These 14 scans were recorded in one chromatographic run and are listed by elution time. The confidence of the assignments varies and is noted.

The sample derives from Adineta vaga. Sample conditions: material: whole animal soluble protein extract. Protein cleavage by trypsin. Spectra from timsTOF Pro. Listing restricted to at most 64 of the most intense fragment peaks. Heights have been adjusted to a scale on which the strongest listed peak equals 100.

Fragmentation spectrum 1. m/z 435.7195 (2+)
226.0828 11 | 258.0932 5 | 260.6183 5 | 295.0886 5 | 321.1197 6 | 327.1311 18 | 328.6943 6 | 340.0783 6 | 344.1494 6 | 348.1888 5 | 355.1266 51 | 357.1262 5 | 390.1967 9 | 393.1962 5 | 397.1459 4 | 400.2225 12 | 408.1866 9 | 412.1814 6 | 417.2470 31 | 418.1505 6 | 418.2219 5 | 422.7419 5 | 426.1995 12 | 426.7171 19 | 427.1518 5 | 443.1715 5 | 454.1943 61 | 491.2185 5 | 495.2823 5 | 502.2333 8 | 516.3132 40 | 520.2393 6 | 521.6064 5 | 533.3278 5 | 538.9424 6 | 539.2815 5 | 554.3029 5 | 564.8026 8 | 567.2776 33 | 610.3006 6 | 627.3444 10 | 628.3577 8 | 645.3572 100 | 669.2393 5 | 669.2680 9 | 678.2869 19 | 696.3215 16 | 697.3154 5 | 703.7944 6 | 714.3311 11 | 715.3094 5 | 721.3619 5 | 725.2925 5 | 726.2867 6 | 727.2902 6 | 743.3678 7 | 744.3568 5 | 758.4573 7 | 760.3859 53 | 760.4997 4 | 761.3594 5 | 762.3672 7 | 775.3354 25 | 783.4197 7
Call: no peptide assigned

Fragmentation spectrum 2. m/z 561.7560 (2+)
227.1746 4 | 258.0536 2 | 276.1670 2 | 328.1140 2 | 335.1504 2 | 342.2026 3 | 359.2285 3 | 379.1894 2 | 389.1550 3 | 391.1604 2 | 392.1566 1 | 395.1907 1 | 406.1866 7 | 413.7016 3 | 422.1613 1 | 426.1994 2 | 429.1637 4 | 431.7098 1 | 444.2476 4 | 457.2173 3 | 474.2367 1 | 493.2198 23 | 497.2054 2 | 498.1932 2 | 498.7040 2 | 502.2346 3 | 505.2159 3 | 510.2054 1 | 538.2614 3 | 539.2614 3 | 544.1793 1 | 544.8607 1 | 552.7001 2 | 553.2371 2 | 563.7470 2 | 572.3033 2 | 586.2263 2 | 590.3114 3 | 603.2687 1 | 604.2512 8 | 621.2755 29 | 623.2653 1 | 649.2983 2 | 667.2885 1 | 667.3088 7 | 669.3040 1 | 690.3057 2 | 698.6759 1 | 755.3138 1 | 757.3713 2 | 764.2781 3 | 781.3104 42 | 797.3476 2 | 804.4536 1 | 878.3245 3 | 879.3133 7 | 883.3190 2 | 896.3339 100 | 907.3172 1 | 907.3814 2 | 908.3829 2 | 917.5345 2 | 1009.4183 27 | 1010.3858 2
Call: ILDC[+57.0215]QSAC[+57.0215]R
P(correct): 99%
Explained intensity: 75%
Cleavages seen: 7 of 8
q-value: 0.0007
Explained peaks:
227.1746: b2
335.1504: y2
342.2026: b3
389.1550: y3-17
391.1604: y6(2+)
406.1866: y3
474.2367: a4
493.2198: y4
502.2346: b4
505.2159: y8(2+)
553.2371: precursor-17(2+)
603.2687: y5-18
604.2512: y5-17
621.2755: y5
764.2781: y6-17
781.3104: y6
878.3245: y7-18
879.3133: y7-17
896.3339: y7
1009.4183: y8

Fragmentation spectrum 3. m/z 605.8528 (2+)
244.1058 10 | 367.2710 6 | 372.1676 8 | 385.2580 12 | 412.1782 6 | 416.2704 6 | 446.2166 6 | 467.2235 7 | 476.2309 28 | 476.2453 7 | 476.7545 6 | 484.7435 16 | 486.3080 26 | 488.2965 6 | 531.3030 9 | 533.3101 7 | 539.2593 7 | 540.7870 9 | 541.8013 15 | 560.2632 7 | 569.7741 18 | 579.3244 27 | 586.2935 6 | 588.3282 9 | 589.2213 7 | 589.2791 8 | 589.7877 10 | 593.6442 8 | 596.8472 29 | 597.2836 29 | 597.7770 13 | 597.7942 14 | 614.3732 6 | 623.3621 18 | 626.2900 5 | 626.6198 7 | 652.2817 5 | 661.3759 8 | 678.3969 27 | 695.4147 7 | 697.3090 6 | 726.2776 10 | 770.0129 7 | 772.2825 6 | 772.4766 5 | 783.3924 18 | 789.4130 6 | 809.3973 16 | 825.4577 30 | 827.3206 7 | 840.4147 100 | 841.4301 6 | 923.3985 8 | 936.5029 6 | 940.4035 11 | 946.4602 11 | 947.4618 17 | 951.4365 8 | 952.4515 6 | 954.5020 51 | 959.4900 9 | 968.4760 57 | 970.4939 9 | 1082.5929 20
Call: unknown

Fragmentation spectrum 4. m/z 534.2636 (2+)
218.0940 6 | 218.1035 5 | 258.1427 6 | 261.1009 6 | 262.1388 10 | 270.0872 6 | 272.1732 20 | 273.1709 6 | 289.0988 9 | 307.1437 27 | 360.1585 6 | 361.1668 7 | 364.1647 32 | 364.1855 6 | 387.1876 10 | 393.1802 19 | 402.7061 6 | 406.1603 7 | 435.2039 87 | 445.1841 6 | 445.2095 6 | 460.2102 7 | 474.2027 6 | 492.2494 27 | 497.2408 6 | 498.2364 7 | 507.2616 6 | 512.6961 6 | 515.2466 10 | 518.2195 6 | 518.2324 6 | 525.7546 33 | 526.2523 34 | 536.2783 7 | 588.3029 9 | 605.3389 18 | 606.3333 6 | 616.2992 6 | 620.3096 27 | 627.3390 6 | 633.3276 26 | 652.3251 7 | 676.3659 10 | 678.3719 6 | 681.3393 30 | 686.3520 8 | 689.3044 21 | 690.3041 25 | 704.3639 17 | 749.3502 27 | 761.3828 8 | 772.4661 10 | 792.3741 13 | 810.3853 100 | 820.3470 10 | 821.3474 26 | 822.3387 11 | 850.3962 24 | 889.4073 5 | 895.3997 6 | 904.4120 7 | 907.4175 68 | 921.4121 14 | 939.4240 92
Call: KEEFVAGC[+57.0215]K
P(correct): 99%
Explained intensity: 53%
Cleavages seen: 7 of 8
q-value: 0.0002
Explained peaks:
218.1035: y4(2+)
258.1427: b2
289.0988: internal AGC[+57.0215]
307.1437: y2
364.1647: y3
387.1876: b3
406.1603: internal EEF
435.2039: y4
525.7546: precursor-17(2+)
526.2523: precursor-17(2+) isotope
616.2992: b5-17
633.3276: b5
676.3659: a6
681.3393: y6
686.3520: b6-18
704.3639: b6
761.3828: b7
792.3741: y7-18
810.3853: y7
921.4121: b8
939.4240: y8

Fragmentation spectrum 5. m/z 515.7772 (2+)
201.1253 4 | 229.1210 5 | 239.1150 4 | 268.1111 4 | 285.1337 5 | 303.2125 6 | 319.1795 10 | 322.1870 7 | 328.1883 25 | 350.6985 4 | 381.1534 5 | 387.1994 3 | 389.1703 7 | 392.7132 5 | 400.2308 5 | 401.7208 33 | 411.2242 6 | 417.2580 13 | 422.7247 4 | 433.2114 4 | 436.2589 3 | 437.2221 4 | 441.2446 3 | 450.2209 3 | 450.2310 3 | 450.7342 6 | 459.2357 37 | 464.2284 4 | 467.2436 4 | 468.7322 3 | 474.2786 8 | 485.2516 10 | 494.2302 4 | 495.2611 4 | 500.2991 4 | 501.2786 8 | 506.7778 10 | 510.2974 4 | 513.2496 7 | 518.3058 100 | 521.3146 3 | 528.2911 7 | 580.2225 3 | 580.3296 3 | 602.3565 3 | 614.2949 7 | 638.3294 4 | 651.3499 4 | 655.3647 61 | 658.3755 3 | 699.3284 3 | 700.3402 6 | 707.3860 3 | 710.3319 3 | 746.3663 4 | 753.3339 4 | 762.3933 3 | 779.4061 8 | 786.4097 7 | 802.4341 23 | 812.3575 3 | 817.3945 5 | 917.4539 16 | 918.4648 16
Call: LDFHTNKR
P(correct): 99%
Explained intensity: 71%
Cleavages seen: 6 of 7
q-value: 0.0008
Explained peaks:
201.1253: a2
229.1210: b2
239.1150: internal HT
285.1337: internal FH
303.2125: y2
319.1795: y5-18(2+)
328.1883: y5(2+)
392.7132: y6-18(2+)
400.2308: y3-17
401.7208: y6(2+)
417.2580: y3
450.2310: y7-18(2+)
459.2357: y7(2+)
485.2516: a4
500.2991: y4-18
501.2786: y4-17
506.7778: precursor-18(2+)
513.2496: b4
518.3058: y4
614.2949: b5
655.3647: y5
710.3319: b6-18
802.4341: y6
917.4539: y7
918.4648: y7 isotope

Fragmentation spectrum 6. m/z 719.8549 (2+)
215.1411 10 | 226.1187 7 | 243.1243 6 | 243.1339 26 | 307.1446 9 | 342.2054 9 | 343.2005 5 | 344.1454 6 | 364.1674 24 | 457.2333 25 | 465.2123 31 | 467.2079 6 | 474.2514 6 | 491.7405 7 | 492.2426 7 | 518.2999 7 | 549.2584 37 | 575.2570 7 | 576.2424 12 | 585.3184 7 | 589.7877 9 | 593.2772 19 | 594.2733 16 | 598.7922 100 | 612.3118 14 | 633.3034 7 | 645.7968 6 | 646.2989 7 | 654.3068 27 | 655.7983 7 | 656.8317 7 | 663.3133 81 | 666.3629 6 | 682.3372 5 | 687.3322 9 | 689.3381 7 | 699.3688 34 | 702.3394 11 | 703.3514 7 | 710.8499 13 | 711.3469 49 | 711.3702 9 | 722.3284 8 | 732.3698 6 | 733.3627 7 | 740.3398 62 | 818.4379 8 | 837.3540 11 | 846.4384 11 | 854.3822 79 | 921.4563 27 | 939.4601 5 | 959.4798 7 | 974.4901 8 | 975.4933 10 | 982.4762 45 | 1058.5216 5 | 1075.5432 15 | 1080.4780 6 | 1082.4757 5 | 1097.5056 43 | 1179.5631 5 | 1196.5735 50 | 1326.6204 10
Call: IEVDKNFQTGC[+57.0215]K
P(correct): 75%
Explained peaks:
215.1411: a2
243.1339: b2
307.1446: y2
342.2054: b3
343.2005: internal VDK
344.1454: internal EVD
364.1674: y3
457.2333: b4
465.2123: y4
491.7405: y8(2+)
492.2426: y8(2+) isotope
549.2584: y9(2+)
575.2570: y5-18
576.2424: y5-17
585.3184: b5
589.7877: y10-18(2+)
593.2772: y5
598.7922: y10(2+)
654.3068: y11-18(2+)
663.3133: y11(2+)
682.3372: b6-17
699.3688: b6
710.8499: precursor-18(2+)
711.3469: precursor-17(2+)
722.3284: y6-18
740.3398: y6
818.4379: a7
837.3540: y7-17
846.4384: b7
854.3822: y7
974.4901: b8
982.4762: y8
1058.5216: b9-17
1075.5432: b9
1080.4780: y9-17
1097.5056: y9
1179.5631: y10-17
1196.5735: y10

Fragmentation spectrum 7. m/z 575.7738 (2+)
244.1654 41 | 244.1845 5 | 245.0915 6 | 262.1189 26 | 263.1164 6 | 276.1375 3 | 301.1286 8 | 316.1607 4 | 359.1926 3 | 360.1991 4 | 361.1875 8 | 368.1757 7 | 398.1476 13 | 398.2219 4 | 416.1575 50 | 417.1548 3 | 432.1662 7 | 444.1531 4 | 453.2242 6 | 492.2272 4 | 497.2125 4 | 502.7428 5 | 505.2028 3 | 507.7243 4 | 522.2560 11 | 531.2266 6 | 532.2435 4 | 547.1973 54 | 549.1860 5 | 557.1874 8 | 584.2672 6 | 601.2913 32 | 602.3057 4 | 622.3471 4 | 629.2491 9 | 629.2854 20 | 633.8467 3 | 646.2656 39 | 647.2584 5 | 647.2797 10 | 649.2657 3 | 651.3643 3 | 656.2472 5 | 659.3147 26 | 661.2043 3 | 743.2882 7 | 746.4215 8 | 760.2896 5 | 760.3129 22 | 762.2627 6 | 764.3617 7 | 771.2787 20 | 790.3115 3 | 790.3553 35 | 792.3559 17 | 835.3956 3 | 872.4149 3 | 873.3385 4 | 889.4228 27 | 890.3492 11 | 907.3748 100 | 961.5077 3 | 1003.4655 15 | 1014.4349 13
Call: FNVMHYDPK
P(correct): 99%
Explained intensity: 63%
Cleavages seen: 7 of 8
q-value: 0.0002
Explained peaks:
244.1654: y2
245.0915: b2-17
262.1189: b2
301.1286: internal HY
359.1926: y3
361.1875: b3
368.1757: internal VMH
416.1575: internal HYD
492.2272: b4
522.2560: y4
547.1973: internal MHYD
601.2913: a5
629.2854: b5
659.3147: y5
790.3553: y6
792.3559: b6
889.4228: y7
890.3492: b7-17
907.3748: b7
1003.4655: y8

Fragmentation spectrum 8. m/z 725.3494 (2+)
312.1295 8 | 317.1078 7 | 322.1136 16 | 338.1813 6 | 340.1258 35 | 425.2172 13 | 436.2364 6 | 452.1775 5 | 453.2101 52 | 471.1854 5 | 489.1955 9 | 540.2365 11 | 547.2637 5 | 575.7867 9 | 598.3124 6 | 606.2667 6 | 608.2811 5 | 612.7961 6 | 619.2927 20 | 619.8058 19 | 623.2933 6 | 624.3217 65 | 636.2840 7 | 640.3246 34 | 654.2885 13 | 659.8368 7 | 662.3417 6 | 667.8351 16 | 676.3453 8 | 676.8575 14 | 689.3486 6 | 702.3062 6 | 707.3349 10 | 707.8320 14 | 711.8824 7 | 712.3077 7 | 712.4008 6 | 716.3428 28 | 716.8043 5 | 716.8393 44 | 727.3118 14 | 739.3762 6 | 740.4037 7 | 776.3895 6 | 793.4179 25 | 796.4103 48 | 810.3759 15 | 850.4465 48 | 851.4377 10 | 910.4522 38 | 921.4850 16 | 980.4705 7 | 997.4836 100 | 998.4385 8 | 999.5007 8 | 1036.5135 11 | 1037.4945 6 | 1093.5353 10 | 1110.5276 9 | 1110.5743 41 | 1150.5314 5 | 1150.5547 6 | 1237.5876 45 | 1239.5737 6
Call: no reliable match

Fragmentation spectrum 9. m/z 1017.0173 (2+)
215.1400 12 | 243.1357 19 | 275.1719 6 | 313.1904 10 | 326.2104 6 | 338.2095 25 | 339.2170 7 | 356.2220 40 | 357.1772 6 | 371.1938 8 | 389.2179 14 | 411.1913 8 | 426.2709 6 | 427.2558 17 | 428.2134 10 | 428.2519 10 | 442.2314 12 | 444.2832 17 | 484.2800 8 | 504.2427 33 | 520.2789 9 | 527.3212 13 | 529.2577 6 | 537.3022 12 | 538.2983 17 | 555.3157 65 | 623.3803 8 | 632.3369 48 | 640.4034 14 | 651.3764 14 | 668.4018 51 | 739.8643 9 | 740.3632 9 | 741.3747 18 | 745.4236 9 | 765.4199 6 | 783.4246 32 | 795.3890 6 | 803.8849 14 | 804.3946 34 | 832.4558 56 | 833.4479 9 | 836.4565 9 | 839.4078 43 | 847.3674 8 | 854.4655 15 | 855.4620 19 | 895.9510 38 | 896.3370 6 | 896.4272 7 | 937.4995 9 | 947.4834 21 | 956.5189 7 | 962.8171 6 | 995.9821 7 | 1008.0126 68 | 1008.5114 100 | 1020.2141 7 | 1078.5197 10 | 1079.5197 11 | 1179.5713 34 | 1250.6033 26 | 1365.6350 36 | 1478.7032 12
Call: ELLAQLDATMDSVK[+14.0157]DNQK
P(correct): 35%
Explained peaks:
215.1400: a2
243.1357: b2
275.1719: y2
313.1904: internal LAQ
338.2095: b3-18
356.2220: b3
357.1772: internal QLD
389.2179: y3
426.2709: internal LLAQ
427.2558: b4
428.2134: internal AQLD
504.2427: y4
527.3212: a5
537.3022: b5-18
555.3157: b5
640.4034: a6
651.3764: b6-17
668.4018: b6
739.8643: y13(2+)
740.3632: y13(2+) isotope
745.4236: y6
765.4199: b7-18
783.4246: b7
795.3890: y14-17(2+)
803.8849: y14(2+)
832.4558: y7
836.4565: b8-18
839.4078: y15(2+)
854.4655: b8
895.9510: y16(2+)
937.4995: b9-18
947.4834: y8
1008.0126: precursor-18(2+)
1008.5114: precursor-17(2+)
1078.5197: y9
1079.5197: y9 isotope
1179.5713: y10
1250.6033: y11
1365.6350: y12
1478.7032: y13

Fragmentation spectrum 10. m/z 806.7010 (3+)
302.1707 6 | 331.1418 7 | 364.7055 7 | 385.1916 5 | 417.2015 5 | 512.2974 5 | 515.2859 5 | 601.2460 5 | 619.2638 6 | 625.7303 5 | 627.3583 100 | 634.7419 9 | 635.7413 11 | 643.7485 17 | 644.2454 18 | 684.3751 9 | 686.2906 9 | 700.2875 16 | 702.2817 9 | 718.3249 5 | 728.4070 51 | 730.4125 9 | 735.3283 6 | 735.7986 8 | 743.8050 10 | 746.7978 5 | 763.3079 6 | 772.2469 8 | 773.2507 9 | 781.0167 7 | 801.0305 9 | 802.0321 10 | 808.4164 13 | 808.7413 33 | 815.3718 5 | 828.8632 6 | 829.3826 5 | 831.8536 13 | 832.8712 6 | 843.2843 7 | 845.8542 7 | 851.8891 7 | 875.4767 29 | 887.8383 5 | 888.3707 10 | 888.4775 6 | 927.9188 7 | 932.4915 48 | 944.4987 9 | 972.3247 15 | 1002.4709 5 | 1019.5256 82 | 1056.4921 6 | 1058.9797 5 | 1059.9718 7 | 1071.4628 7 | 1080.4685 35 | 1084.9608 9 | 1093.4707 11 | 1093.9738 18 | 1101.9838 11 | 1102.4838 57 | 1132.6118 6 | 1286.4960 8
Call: TLSDSDVSELSNLSGFTPQQVR with a calcium ion in place of two protons (+37.947 Da) (unlocalised)
P(correct): 90%
Explained peaks:
302.1707: b3
364.7055: y6(2+)
417.2015: b4
512.2974: y4-18
601.2460: b6-18
619.2638: b6
627.3583: y5
718.3249: b7
728.4070: y6
735.3283: y20(3+)
801.0305: precursor-17(3+)
875.4767: y7
932.4915: y8
1019.5256: y9
1058.9797: y19(2+)
1093.4707: y20-18(2+)
1093.9738: y20-17(2+)
1102.4838: y20(2+)
1132.6118: y10
1286.4960: b12

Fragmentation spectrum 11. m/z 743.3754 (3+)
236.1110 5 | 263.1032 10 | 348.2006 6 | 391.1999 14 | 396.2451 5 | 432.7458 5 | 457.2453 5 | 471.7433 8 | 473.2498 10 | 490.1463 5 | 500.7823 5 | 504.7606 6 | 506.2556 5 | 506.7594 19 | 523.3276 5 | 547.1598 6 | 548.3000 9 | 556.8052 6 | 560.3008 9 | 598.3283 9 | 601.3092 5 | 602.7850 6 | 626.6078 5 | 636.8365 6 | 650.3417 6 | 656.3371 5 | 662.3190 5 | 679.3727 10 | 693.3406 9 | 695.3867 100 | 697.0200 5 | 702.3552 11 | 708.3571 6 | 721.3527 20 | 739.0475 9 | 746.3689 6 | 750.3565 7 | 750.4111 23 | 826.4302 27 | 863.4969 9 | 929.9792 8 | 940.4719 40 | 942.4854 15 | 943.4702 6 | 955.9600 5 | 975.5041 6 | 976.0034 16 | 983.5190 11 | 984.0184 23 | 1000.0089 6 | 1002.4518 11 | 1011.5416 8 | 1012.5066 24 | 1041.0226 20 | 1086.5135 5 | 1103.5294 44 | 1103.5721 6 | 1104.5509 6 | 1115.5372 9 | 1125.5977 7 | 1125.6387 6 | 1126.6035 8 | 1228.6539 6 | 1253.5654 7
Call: FDPEKPQVAIYNMPFIYR
P(correct): 45%
Could also be: FDLDKPQPAIYNMPFLYR (prob. 40%)
Explained peaks for the leading candidate:
263.1032: b2
348.2006: y5(2+)
391.1999: internal IYN
506.7594: b9(2+)
598.3283: y4
693.3406: b12-17(2+)
695.3867: y5
826.4302: y6
940.4719: y7
983.5190: y16(2+)
984.0184: y16(2+) isotope
1012.5066: b9
1041.0226: y17(2+)
1086.5135: y8-17
1103.5294: y8
1125.5977: b10
1126.6035: b10 isotope

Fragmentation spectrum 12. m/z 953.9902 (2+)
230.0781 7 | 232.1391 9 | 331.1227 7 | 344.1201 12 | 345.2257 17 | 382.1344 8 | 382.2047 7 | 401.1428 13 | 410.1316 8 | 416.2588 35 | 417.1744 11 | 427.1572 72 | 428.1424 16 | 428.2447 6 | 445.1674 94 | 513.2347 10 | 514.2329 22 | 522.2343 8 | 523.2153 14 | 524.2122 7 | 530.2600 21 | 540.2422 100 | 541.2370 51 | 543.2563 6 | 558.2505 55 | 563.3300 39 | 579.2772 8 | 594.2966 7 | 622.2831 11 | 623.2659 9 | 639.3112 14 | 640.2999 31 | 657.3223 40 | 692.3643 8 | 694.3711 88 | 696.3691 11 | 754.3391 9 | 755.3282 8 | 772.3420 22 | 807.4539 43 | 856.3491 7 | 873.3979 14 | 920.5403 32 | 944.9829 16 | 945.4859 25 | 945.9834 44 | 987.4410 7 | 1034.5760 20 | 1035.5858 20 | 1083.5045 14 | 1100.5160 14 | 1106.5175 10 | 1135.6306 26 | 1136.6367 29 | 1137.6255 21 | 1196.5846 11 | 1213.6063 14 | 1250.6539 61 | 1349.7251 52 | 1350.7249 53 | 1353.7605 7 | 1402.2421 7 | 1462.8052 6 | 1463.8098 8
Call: NN[+0.9840]NTPIDTNLVM[+15.9949]FAIGR
P(correct): 20%
Could also be: N[+0.9840]NNTPIDTNLVM[+15.9949]FAIGR (prob. 15%)
Explained peaks for the leading candidate:
230.0781: b2
232.1391: y2
331.1227: internal N[+0.9840]NT
344.1201: b3
345.2257: y3
416.2588: y4
417.1744: a4
427.1572: b4-18
428.1424: b4-17
445.1674: b4
524.2122: b5-18
563.3300: y5
944.9829: precursor-18(2+)
945.4859: precursor-18(2+) isotope
945.9834: precursor-18(2+) 2nd isotope
1137.6255: y10

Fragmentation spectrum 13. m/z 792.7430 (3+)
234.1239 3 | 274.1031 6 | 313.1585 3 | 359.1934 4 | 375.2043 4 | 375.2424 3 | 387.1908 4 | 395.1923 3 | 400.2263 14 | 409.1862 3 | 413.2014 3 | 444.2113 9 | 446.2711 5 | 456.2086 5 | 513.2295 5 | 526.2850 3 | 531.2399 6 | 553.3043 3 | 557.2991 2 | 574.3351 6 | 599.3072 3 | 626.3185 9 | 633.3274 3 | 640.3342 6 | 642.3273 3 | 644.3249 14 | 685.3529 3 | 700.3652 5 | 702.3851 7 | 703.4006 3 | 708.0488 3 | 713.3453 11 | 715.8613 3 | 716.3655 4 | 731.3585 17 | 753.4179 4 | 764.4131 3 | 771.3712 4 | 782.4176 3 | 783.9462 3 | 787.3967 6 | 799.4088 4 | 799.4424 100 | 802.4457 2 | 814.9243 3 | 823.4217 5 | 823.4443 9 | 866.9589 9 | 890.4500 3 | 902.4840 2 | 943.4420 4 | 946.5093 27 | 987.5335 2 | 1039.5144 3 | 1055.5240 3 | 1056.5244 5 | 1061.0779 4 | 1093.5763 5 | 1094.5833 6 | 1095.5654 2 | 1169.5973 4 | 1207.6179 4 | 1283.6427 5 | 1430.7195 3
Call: GDLSALSPELWNFFPQQALSR
P(correct): 99%
Explained intensity: 59%
Cleavages seen: 11 of 20
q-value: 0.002
Explained peaks:
359.1934: internal SALS
375.2424: y3
387.1908: internal DLSA
400.2263: y7(2+)
409.1862: internal NFF
444.2113: b5
446.2711: y4
557.2991: b6
574.3351: y5
626.3185: b7-18
644.3249: b7
685.3529: y6-17
702.3851: y6
782.4176: y7-17
799.4424: y7
866.9589: y14(2+)
946.5093: y8
1093.5763: y9
1094.5833: y9 isotope
1169.5973: b11
1207.6179: y10
1283.6427: b12
1430.7195: b13

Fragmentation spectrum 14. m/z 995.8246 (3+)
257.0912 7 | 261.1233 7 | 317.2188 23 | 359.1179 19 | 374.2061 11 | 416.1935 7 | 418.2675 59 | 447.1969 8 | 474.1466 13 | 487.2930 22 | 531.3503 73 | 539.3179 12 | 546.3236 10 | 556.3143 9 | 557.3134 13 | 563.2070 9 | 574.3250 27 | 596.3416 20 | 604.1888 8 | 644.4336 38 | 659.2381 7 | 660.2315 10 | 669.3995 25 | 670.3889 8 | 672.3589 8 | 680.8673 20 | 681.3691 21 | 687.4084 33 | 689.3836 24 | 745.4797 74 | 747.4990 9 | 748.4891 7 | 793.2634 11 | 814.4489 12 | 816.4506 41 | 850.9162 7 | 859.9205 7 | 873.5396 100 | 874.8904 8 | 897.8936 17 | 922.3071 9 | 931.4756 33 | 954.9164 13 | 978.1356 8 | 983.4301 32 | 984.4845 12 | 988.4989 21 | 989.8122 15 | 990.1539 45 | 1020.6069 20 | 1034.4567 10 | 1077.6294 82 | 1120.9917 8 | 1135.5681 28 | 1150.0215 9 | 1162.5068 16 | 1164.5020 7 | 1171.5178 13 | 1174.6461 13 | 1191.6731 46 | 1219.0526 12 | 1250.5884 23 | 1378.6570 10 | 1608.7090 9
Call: unassigned